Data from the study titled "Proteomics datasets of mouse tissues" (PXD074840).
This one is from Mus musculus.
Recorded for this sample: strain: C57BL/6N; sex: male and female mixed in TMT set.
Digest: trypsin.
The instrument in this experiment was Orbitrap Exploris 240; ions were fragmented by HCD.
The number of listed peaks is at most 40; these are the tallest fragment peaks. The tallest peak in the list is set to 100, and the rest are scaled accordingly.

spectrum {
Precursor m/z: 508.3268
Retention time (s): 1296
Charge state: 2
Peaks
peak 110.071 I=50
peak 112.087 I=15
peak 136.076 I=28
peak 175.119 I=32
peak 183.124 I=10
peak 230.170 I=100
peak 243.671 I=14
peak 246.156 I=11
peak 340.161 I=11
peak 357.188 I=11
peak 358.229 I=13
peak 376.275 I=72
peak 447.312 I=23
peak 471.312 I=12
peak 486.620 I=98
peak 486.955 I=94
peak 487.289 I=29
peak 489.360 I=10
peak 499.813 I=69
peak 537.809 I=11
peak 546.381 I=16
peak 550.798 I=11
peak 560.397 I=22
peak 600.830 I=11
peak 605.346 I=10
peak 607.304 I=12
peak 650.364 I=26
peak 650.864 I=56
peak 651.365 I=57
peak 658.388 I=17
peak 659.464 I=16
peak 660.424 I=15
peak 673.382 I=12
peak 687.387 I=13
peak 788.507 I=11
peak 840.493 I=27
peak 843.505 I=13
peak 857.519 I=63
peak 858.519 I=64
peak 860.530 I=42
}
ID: RAEVLAK(tmt), probability 0.99
Modifications: a TMT 6/10/11-plex tag on K7
Formula: C42[13C]4H83N12[15N]O12
Theoretical neutral mass: 1014.6389 Da
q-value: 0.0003
Precursor neutral mass: 1014.639 Da
Stretches of unproven order: R1-A2
Peak annotations:
376.275 y1 +K(tmt)
447.312 y2 +A
560.397 y3 +L
659.464 y4 +V
788.507 y5 +E
357.188 b3 +RAE
340.161 b3-NH3
499.813 precursor-NH3^2
112.087 Imm-R-NH3
230.170 whole tag